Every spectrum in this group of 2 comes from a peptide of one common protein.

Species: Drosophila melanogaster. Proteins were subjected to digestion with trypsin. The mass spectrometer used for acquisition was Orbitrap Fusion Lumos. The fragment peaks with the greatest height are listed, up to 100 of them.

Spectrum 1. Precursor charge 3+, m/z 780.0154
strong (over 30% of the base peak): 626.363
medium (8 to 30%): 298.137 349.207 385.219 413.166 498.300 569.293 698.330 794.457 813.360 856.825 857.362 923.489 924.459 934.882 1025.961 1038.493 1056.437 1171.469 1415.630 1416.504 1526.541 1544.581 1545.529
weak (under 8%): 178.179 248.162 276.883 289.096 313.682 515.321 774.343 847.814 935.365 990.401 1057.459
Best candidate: RIDIQPAEDEDDQDEGYTTK
Probability correct: 0.99
Peak assignments: 248.162 [y2]; 298.137 [PAE internal]; 313.682 [b5^2]; 349.207 [y3]; 385.219 [b3]; 413.166 [PAED internal]; 498.300 [b4]; 569.293 [y5]; 626.363 [b5]; 698.330 [y6]; 774.343 [p-17^3]; 794.457 [b7]; 813.360 [y7]; 923.489 [b8]; 1056.437 [y9]; 1171.469 [y10]; 1544.581 [y13]

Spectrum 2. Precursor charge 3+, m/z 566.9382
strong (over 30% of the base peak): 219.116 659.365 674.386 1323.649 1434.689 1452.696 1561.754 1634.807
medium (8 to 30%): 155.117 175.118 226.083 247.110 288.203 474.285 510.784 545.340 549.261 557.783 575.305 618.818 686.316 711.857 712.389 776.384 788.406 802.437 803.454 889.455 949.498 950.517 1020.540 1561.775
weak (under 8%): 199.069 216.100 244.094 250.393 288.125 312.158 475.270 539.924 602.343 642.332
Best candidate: M(ox)VESSEAFQEELKR
Probability correct: 0.99
Peak assignments: 175.118 [y1]; 219.116 [a2]; 247.110 [b2]; 510.784 [y8^2]; 545.340 [y4]; 575.305 [y9^2]; 618.818 [y10^2]; 674.386 [y5]; 776.384 [y13^2]; 802.437 [y6]; 949.498 [y7]; 1020.540 [y8]; 1323.649 [y11]; 1434.689 [y12-18]; 1452.696 [y12]
Likely co-fragmented peptide: ENTEGQWIR, charge 2, m/z 566.77; its peaks: 244.094 [b2]; 288.203 [y2]; 602.343 [y4]; 659.365 [y5]; 788.406 [y6]; 889.455 [y7]

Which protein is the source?
Brahma-associated protein 111kD (Bap111, Q9BIW6).

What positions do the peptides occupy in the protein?
RIDIQPAEDEDDQDEGYTTK (195-214), MVESSEAFQEELKR (284-297).

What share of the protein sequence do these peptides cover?
Coverage by residue: 34 of 749 (5%).